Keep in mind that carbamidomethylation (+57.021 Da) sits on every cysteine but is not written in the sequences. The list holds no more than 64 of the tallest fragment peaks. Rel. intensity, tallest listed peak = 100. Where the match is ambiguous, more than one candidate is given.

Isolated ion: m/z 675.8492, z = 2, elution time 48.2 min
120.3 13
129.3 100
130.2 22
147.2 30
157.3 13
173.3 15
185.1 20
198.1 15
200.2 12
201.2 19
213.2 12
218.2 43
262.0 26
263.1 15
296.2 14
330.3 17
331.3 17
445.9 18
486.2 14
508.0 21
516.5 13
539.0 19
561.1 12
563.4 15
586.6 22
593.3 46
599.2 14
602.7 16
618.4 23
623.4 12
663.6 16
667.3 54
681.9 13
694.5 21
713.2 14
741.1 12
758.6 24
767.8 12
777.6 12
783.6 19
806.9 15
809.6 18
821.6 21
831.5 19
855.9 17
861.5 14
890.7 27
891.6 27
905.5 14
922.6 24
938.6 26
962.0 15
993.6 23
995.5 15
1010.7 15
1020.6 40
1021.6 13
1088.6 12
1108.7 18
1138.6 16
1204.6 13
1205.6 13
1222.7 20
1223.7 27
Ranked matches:
- KNDATLDFDLAK [0.99]
Modified residues: none; Precursor error: +0.9 ppm; Bond coverage: 10 of 11; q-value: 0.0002; Species: Methylorubrum extorquens
Identified fragments:
120.3	Imm-F
129.3	y1-H2O
147.2	y1
200.2	y2-H2O
201.2	y2-NH3
218.2	y2
330.3	a3
593.3	y5
667.3	precursor-H2O^2+
758.6	b7
821.6	y7
905.5	b8
922.6	y8
993.6	y9
1020.6	b9
1021.6	b9 isotope
1108.7	y10
1204.6	b11
1222.7	y11

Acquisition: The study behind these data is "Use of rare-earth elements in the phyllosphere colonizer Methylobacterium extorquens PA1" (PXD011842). The sample is from Methylorubrum extorquens PA1. Recorded for this sample: strain: PA1; material: bacterial cells. Proteolysis was carried out with trypsin. MS instrument: Orbitrap Fusion | fragmentation: HCD. Fragments were measured at unit resolution, so match them within 0.5 m/z.